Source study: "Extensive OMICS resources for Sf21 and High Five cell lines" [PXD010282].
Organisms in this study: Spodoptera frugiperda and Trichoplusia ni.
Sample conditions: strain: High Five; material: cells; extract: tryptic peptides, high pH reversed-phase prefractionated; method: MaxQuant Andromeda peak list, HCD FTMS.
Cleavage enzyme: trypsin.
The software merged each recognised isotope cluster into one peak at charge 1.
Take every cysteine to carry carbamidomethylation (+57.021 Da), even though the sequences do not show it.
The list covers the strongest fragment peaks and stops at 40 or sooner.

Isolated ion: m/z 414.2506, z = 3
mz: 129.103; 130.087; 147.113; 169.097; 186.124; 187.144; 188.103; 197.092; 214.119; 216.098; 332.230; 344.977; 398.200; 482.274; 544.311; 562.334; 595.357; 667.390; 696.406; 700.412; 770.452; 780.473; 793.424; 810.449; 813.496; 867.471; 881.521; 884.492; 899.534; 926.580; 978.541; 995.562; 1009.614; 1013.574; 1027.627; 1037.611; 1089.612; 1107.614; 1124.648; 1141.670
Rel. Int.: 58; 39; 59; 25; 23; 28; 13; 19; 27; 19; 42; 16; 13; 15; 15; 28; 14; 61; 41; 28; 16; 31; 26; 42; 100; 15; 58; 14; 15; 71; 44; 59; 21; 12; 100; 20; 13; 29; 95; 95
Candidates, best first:
  VNTLIRPDGKK (prob. 0.99)
Calculated mass: 1239.7299 Da
Mass error: +0.0 ppm
Explained intensity: 59%
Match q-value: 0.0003
Residues whose order the peaks leave open: P7-D8, G9-K10
Annotated peaks:
147.113,y1
332.230,y3
544.311,y5
700.412,y6
813.496,y7
926.580,y8
1027.627,y9
1141.670,y10
214.119,b2
129.103,y1-H2O
130.087,y1-NH3
1009.614,y9-H2O
1124.648,y10-NH3
562.334,y10-H2O²⁺
197.092,b2-NH3
186.124,a2
188.103,internal-NT-CO
216.098,internal-NT
482.274,internal-IRPD